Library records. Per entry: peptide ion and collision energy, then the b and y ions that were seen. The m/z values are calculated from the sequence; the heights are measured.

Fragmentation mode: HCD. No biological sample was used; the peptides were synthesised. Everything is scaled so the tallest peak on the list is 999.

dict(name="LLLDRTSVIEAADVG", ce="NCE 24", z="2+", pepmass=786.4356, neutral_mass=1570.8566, m_z=np.array([175.108, 227.175, 290.135, 340.259, 361.172, 432.209, 449.771, 506.314, 561.251, 570.835, 606.353, 611.388, 641.872, 674.336, 699.385, 712.435, 748.920, 799.467, 898.536, 1011.620, 1140.662, 1211.699, 1282.737, 1397.763]), abundance=np.array([90, 90, 40, 10, 30, 40, 20, 50, 50, 290, 380, 20, 190, 30, 999, 20, 110, 40, 230, 340, 180, 100, 100, 230]), annotation=["y(2)", "b(2)", "y(3)", "b(3)", "y(4)", "y(5)", "b(8) 2+", "b(9) 2+", "y(6)", "b(10) 2+", "b(11) 2+", "b(5)", "b(12) 2+", "y(7)", "b(13) 2+", "b(6)", "b(14) 2+", "b(7)", "b(8)", "b(9)", "b(10)", "b(11)", "b(12)", "b(13)"])

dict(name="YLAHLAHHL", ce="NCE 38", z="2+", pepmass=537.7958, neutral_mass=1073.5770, m_z=np.array([132.102, 269.161, 277.155, 348.192, 364.204, 399.722, 406.220, 456.264, 472.248, 477.257, 485.251, 590.341, 598.335, 669.372, 727.400, 798.437, 806.431, 911.521]), abundance=np.array([20, 999, 380, 40, 300, 240, 320, 70, 30, 370, 230, 360, 200, 300, 190, 290, 180, 40]), annotation=["y(1)", "y(2)", "b(2)", "b(3)", "y(6) 2+", "y(7) 2+", "y(3)", "y(8) 2+", "b(8) 2+", "y(4)", "b(4)", "y(5)", "b(5)", "b(6)", "y(6)", "y(7)", "b(7)", "y(8)"])

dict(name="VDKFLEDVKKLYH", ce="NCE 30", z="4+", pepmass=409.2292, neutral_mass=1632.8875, m_z=np.array([156.077, 319.140, 344.711, 394.245, 432.224, 451.758, 473.938, 512.280, 516.280, 560.319, 572.822, 646.356, 688.414, 902.509, 1031.552]), abundance=np.array([909, 230, 240, 949, 190, 220, 210, 619, 270, 529, 410, 999, 230, 90, 160]), annotation=["y(1)", "y(2)", "y(5) 2+", "y(6) 2+", "y(3)", "y(7) 2+", "y(11) 3+", "y(12) 3+", "y(8) 2+", "y(4)", "y(9) 2+", "y(10) 2+", "y(5)", "y(7)", "y(8)"])

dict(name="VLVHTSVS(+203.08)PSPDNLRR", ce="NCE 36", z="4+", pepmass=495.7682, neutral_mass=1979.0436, m_z=np.array([175.119, 213.160, 279.677, 312.228, 337.191, 385.717, 429.233, 449.287, 477.579, 477.759, 550.335, 558.347, 605.819, 715.865, 736.435, 770.427, 857.459, 954.512, 1210.631]), abundance=np.array([609, 999, 589, 30, 30, 300, 120, 210, 90, 769, 100, 340, 60, 110, 30, 110, 20, 150, 40]), annotation=["y(1)", "b(2)", "y(4) 2+", "b(3)", "y(5) 2+", "y(6) 2+", "y(7) 2+", "b(4)", "y(11) 3+", "y(8) 2+", "b(5)", "y(4)", "b(10) 2+", "y(11) 2+", "b(7)", "y(6)", "y(7)", "y(8)", "b(10)"])

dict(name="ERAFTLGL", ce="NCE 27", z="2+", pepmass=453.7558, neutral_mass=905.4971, m_z=np.array([132.102, 189.123, 286.151, 302.207, 303.156, 357.188, 504.257, 605.304, 718.388, 775.410]), abundance=np.array([529, 999, 30, 50, 20, 20, 90, 529, 839, 669]), annotation=["y(1)", "y(2)", "b(2)", "y(3)", "b(5) 2+", "b(3)", "b(4)", "b(5)", "b(6)", "b(7)"])

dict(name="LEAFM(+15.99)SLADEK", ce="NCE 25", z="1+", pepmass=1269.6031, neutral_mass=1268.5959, m_z=np.array([276.155, 314.171, 391.182, 461.239, 462.219, 575.304, 608.275, 662.336, 695.307, 808.391, 809.371, 879.428, 956.439, 994.455, 1027.476, 1123.498]), abundance=np.array([60, 110, 90, 110, 380, 320, 200, 679, 240, 360, 240, 260, 190, 999, 529, 310]), annotation=["y(2)", "b(3)", "y(3)", "b(4)", "y(4)", "y(5)", "b(5)", "y(6)", "b(6)", "b(7)", "y(7)", "b(8)", "y(8)", "b(9)", "y(9)", "b(10)"])

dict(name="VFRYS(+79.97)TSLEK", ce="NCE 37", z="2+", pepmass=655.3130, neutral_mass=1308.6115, m_z=np.array([147.113, 247.144, 276.155, 389.239, 403.245, 476.271, 566.309]), abundance=np.array([999, 60, 400, 150, 260, 100, 150]), annotation=["y(1)", "b(2)", "y(2)", "y(3)", "b(3)", "y(4)", "b(4)"])

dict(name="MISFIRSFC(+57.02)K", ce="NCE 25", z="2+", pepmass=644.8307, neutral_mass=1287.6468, m_z=np.array([147.113, 245.132, 307.143, 332.164, 454.212, 479.232, 479.252, 522.768, 541.244, 571.778, 579.310, 592.316, 697.345, 748.417, 810.429, 835.449, 957.497, 982.518, 1044.530, 1142.549, 1157.614]), abundance=np.array([120, 390, 150, 90, 30, 10, 30, 569, 60, 30, 250, 20, 140, 60, 140, 30, 150, 150, 999, 150, 80]), annotation=["y(1)", "b(2)", "y(2)", "b(3)", "y(3)", "b(4)", "y(7) 2+", "y(8) 2+", "y(4)", "b(9) 2+", "y(9) 2+", "b(5)", "y(5)", "b(6)", "y(6)", "b(7)", "y(7)", "b(8)", "y(8)", "b(9)", "y(9)"])

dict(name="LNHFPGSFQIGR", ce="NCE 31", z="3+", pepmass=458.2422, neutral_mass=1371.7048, m_z=np.array([173.116, 175.119, 232.140, 237.145, 310.679, 333.672, 345.224, 365.193, 377.188, 431.233, 450.722, 473.283, 512.262, 620.352, 630.318, 666.336, 707.383, 753.368, 764.405, 861.458, 900.436, 1028.495]), abundance=np.array([20, 230, 509, 20, 40, 10, 999, 490, 70, 30, 30, 989, 480, 270, 10, 80, 100, 170, 100, 80, 50, 20]), annotation=["y(3) 2+", "y(1)", "y(2)", "y(4) 2+", "y(5) 2+", "b(6) 2+", "y(3)", "b(3)", "b(7) 2+", "y(8) 2+", "b(8) 2+", "y(4)", "b(4)", "y(5)", "y(11) 2+", "b(6)", "y(6)", "b(7)", "y(7)", "y(8)", "b(8)", "b(9)"])

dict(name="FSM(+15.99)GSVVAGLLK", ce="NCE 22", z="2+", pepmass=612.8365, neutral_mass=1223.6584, m_z=np.array([147.113, 235.108, 260.197, 373.281, 382.143, 430.302, 439.165, 495.786, 501.340, 526.197, 539.302, 600.408, 625.265, 699.476, 724.333, 786.508, 795.371, 843.530, 852.392, 965.476, 990.565, 1077.597, 1078.560]), abundance=np.array([100, 210, 170, 30, 180, 170, 90, 999, 270, 90, 679, 360, 80, 260, 70, 190, 50, 779, 20, 70, 270, 90, 80]), annotation=["y(1)", "b(2)", "y(2)", "y(3)", "b(3)", "y(4)", "b(4)", "y(10) 2+", "y(5)", "b(5)", "y(11) 2+", "y(6)", "b(6)", "y(7)", "b(7)", "y(8)", "b(8)", "y(9)", "b(9)", "b(10)", "y(10)", "y(11)", "b(11)"])